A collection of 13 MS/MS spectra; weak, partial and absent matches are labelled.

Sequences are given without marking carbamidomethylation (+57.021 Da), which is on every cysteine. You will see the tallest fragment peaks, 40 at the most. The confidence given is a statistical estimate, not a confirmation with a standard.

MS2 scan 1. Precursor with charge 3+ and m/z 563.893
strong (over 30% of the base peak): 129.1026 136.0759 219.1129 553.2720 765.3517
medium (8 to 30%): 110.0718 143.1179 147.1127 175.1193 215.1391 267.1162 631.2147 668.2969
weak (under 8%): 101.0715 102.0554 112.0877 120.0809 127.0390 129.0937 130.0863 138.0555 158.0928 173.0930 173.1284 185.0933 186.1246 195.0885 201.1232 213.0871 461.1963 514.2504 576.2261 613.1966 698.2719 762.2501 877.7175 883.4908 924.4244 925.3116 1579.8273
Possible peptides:
* YMGHSM[Oxidation]SDPDSQYR (confidence 0.90)
What each peak is:
  101.0715 Imm-Q
  110.0718 Imm-H
  112.0877 Imm-R-17
  136.0759 Imm-Y
  158.0928 y1-17
  175.1193 y1
  185.0933 internal DP-28
  195.0885 internal GH
  213.0871 internal DP
  267.1162 a2
  553.2720 y4
  576.2261 b5
  668.2969 y5
  698.2719 y12^2
  765.3517 y6
  925.3116 b8

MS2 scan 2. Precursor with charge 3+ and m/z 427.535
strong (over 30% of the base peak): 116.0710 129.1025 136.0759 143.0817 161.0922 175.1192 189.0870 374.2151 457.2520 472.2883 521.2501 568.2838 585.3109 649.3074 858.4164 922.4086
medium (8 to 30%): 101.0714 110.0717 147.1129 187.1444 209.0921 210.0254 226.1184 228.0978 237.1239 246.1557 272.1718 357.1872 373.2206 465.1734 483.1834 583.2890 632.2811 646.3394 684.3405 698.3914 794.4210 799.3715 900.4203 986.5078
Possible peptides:
* STGDGTLQM[Oxidation]QAR (confidence 0.99)
What each peak is:
  101.0714 Imm-Q
  161.0922 a2
  175.1192 y1
  189.0870 b2
  228.0978 b3-18
  246.1557 y2
  357.1872 y3-17
  374.2151 y3
  457.2520 y4-64
  521.2501 y4
  585.3109 y5-64
  649.3074 y5
  698.3914 y6-64

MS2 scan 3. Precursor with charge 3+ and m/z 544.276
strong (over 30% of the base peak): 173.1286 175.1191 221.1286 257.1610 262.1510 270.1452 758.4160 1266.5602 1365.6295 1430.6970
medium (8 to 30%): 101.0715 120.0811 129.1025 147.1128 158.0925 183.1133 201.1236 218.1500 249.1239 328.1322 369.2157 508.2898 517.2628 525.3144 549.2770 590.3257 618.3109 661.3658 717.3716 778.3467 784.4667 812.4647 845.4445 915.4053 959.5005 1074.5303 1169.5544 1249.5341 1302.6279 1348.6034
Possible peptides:
* TVGAIDDVNRVNDSR (confidence 0.90)
What each peak is:
  158.0925 y1-17
  173.1286 a2
  175.1191 y1
  183.1133 b2-18
  201.1236 b2
  262.1510 y2
  959.5005 y8
  1074.5303 y9
  1302.6279 y11
  1430.6970 y13

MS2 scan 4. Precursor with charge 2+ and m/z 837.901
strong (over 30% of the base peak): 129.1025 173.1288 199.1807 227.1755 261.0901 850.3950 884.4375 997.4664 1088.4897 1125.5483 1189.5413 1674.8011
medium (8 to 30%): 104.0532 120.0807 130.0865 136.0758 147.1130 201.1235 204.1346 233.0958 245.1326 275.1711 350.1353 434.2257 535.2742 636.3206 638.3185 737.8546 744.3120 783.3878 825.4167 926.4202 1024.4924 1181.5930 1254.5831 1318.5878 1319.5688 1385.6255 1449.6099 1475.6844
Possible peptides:
* SIYGEKFPDESFAGK (confidence 0.99)
What each peak is:
  120.0807 Imm-F
  129.1025 y1-18
  130.0865 y1-17
  136.0758 Imm-Y
  147.1130 y1
  173.1288 a2
  201.1235 b2
  204.1346 y2
  275.1711 y3
  350.1353 internal YGE
  638.3185 y6
  737.8546 y13^2
  825.4167 b7
  850.3950 y8
  997.4664 y9
  1125.5483 y10
  1674.8011 parent

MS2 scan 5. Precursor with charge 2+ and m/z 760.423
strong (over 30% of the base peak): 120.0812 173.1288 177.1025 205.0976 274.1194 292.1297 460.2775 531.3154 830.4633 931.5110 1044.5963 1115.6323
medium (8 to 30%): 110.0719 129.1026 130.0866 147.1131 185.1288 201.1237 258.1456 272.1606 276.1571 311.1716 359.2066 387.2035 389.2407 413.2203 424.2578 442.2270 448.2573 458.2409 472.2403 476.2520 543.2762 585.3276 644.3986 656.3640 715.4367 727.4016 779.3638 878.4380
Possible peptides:
* GFSLALTDALAAIEK (confidence 0.99)
What each peak is:
  120.0812 Imm-F
  129.1026 y1-18
  130.0866 y1-17
  147.1131 y1
  173.1288 internal SL-28
  177.1025 a2
  185.1288 internal LA
  201.1237 internal SL
  205.0976 b2
  258.1456 y2-18
  272.1606 internal SLA
  274.1194 b3-18
  276.1571 y2
  292.1297 b3
  387.2035 b4-18
  389.2407 y3
  448.2573 a5
  458.2409 b5-18
  460.2775 y4
  476.2520 b5
  531.3154 y5
  644.3986 y6
  715.4367 y7
  830.4633 y8
  931.5110 y9
  1044.5963 y10
  1115.6323 y11

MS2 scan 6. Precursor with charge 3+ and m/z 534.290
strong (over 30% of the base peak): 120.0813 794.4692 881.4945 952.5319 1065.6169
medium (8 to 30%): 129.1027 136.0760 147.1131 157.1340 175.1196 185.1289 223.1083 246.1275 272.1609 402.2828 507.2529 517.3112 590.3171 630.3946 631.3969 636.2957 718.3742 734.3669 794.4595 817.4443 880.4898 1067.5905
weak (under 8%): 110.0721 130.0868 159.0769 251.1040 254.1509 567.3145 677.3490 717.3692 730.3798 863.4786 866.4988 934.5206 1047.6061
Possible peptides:
* KPTEPITVVETSSGR (confidence 0.90)
What each peak is:
  175.1196 y1
  507.2529 y5
  636.2957 y6
  866.4988 b8

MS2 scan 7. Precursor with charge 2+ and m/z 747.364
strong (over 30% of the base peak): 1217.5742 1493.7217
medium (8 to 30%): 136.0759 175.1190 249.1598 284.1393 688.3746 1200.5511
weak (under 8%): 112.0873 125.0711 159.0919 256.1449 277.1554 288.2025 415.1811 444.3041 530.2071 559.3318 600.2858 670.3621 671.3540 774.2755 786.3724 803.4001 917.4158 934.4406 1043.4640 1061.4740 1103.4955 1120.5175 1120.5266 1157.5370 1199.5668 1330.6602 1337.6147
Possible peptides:
* YLPWMDEDIRR (confidence 0.99)
What each peak is:
  112.0873 Imm-R-17
  136.0759 Imm-Y
  159.0919 Imm-W
  175.1190 y1
  249.1598 a2
  256.1449 internal PW-28
  277.1554 b2
  284.1393 internal PW
  415.1811 internal PWM
  444.3041 y3
  530.2071 internal PWMD
  559.3318 y4
  600.2858 y9-18^2
  670.3621 y5-18
  671.3540 y5-17
  688.3746 y5
  774.2755 internal PWMDED
  786.3724 y6-17
  803.4001 y6
  917.4158 y7-17
  934.4406 y7
  1103.4955 y8-17
  1120.5175 y8
  1199.5668 y9-18
  1200.5511 y9-17
  1217.5742 y9
  1330.6602 y10
  1493.7217 parent

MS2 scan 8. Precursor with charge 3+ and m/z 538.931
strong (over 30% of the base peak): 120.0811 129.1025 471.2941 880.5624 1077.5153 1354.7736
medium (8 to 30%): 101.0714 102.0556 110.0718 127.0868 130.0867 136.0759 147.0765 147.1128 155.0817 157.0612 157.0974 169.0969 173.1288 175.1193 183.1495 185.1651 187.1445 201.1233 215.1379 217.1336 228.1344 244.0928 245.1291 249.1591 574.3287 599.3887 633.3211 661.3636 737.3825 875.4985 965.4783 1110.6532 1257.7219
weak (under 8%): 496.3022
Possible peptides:
* GPQDPKEMVDTLER (confidence 0.60)
* something unlisted (confidence 0.40)
What each peak is:
  101.0714 Imm-Q
  102.0556 Imm-E
  127.0868 a2
  155.0817 b2
  175.1193 y1
  633.3211 y5

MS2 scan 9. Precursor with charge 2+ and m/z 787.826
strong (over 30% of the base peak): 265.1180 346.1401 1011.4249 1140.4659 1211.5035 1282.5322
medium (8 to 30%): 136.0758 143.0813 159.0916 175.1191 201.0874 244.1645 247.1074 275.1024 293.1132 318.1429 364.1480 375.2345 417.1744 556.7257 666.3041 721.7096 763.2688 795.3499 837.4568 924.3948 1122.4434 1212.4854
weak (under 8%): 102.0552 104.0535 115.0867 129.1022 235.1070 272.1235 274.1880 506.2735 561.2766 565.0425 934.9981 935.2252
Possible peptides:
* EYAAESEECMTVR (confidence 0.99)
What each peak is:
  102.0552 a1
  104.0535 Imm-M
  115.0867 internal AA-28
  136.0758 Imm-Y
  143.0813 internal AA
  175.1191 y1
  201.0874 internal AE
  235.1070 internal YA
  265.1180 a2
  272.1235 internal AAE
  274.1880 y2
  275.1024 b2-18
  293.1132 b2
  346.1401 b3-18
  364.1480 b3
  375.2345 y3
  417.1744 b4-18
  506.2735 y4
  666.3041 y5
  795.3499 y6
  924.3948 y7
  1011.4249 y8
  1140.4659 y9
  1211.5035 y10
  1282.5322 y11

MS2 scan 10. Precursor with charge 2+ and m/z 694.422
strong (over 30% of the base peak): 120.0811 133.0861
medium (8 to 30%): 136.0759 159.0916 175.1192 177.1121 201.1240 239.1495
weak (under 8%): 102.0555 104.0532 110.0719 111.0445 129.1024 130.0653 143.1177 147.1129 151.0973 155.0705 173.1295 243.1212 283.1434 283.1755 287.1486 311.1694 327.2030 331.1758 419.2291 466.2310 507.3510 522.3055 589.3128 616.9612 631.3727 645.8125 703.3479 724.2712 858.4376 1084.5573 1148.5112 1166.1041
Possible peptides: unknown

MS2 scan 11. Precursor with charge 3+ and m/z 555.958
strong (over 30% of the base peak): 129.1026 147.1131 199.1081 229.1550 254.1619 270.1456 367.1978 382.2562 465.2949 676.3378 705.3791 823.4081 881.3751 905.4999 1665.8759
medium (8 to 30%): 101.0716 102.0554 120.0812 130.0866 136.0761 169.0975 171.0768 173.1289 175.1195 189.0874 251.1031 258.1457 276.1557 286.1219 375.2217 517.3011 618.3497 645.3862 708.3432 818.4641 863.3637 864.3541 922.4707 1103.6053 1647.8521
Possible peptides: unidentified

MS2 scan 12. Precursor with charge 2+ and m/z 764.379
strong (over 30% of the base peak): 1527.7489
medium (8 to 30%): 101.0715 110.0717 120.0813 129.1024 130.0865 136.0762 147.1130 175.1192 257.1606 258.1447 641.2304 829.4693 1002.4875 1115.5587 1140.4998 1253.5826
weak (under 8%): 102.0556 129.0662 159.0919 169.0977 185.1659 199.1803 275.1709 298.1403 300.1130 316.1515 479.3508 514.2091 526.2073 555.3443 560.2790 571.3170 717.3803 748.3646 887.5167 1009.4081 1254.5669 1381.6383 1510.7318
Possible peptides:
* EVCGFRMM[Oxidation]LLQK (confidence 0.45)
* EVCGFRM[Oxidation]MLLQK (confidence 0.40)
* something unlisted (confidence 0.15)
The fragments leave the site open.
What each peak is, taking the likeliest candidate:
  101.0715 Imm-Q
  102.0556 a1
  120.0813 Imm-F
  129.1024 y1-18
  130.0865 y1-17
  147.1130 y1
  257.1606 y2-18
  258.1447 y2-17
  275.1709 y2
  514.2091 b8^2
  1009.4081 b8-18
  1140.4998 b9
  1253.5826 b10
  1381.6383 b11
  1527.7489 parent

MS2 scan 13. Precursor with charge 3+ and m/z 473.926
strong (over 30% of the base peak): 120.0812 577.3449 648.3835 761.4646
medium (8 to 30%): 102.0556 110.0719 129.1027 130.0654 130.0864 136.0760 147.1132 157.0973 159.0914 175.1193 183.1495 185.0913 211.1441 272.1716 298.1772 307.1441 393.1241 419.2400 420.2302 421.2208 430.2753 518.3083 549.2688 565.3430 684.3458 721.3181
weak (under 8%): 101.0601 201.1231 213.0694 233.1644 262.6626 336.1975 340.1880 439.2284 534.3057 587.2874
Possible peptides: no reliable match

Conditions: The biological material was derived from Trypanosoma brucei. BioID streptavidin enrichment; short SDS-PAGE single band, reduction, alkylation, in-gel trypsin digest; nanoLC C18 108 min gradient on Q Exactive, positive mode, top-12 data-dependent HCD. Proteins were cut into peptides with trypsin. Spectra were acquired on Q Exactive. These are deconvoluted peaks, so an ion of higher charge, the precursor included, can appear at its 1+ m/z.